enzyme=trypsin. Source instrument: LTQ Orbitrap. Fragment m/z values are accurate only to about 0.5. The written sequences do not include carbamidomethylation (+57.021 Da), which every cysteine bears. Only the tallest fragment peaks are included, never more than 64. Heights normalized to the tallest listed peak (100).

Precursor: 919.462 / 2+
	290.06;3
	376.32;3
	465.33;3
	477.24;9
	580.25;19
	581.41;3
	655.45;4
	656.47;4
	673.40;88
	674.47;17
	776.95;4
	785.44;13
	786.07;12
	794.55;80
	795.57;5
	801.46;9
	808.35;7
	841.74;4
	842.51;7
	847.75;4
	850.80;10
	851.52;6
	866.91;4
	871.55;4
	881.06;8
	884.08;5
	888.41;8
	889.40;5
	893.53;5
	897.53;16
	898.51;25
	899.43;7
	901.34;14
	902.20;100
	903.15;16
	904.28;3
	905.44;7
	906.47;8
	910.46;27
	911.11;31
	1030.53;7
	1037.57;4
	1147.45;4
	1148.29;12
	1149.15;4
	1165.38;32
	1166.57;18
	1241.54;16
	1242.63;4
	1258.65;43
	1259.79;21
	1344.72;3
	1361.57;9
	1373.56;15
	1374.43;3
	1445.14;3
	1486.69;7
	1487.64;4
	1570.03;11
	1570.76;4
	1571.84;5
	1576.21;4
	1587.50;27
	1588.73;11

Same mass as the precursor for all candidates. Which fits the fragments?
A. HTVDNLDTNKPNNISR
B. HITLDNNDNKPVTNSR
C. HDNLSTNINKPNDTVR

HITLDNNDNKPVTNSR, option B.

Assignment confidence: high
Ion assignments:
376.32	y3
465.33	b4
477.24	y4
580.25	b5
581.41	b5+i
673.40	y6
674.47	y6+i
785.44	y14-H2O²⁺
794.55	y14²⁺
801.46	y7
808.35	b7
850.80	y15²⁺
897.53	y8-H2O
898.51	y8-NH3
899.43	y8-NH3+i
905.44	b8-H2O
906.47	b8-NH3
910.46	precursor-H2O²⁺
1030.53	y9
1037.57	b9
1147.45	b10-H2O
1148.29	b10-NH3
1149.15	b10-NH3+i
1165.38	b10
1166.57	b10+i
1241.54	y11-NH3
1242.63	y11-NH3+i
1258.65	y11
1259.79	y11+i
1344.72	b12-NH3
1361.57	b12
1373.56	y12
1374.43	y12+i
1486.69	y13
1487.64	y13+i
1570.76	y14-NH3
1587.50	y14